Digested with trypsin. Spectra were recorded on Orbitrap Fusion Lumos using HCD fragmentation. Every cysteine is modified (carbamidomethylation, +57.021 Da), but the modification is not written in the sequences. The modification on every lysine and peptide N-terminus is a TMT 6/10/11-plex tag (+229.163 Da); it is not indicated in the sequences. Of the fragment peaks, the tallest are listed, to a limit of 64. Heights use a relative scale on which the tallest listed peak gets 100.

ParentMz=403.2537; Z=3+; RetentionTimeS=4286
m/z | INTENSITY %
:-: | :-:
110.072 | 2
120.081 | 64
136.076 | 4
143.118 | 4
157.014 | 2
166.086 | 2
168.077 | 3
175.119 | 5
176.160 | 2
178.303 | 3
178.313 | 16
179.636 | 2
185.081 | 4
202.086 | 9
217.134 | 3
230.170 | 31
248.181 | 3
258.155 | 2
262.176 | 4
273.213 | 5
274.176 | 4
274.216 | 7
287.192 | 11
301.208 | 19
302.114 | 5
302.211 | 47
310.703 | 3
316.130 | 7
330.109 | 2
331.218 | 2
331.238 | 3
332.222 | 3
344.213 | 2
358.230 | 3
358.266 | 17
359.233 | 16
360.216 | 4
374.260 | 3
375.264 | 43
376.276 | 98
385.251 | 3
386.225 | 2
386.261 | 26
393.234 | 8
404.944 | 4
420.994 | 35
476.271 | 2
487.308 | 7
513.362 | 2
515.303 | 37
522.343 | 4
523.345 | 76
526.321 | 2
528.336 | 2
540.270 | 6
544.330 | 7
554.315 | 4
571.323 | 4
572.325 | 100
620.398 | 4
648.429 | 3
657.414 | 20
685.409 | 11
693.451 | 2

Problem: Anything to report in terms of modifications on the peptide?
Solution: No, none to report.

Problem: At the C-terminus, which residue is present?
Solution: It is lysine (K).

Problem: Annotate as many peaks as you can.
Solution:
| m/z | ion |
|---|---|
| 376.28 | y1 +K |
| 523.35 | y2 +F |
| 262.18 | y2(2+) |
| 693.45 | y4 +GL |
| 287.19 | b1 +G |
| 386.26 | b2 +V |
| 515.30 | b3 +E |
| 572.33 | b4 +G |
| 685.41 | b5 +L |
| 554.32 | b4-H2O |
| 358.27 | a2 |
| 487.31 | a3 |
| 544.33 | a4 |
| 657.41 | a5 |
| 120.08 | Imm-F |
| 230.17 | tag ion |

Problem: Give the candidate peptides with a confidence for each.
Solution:
1. GVEGLFK 95%

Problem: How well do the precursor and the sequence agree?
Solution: The m/z calculates to 403.2532, so the error is +1.2 ppm.

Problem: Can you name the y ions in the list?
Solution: y1, y2 and y4.

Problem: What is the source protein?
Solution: Dihydrolipoyl dehydrogenase 2, mitochondrial (LPD2, Q9M5K2), residues 138 to 144 (other genes whose proteins hold it: 1).

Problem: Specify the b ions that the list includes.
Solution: b1, b2, b3, b4 and b5.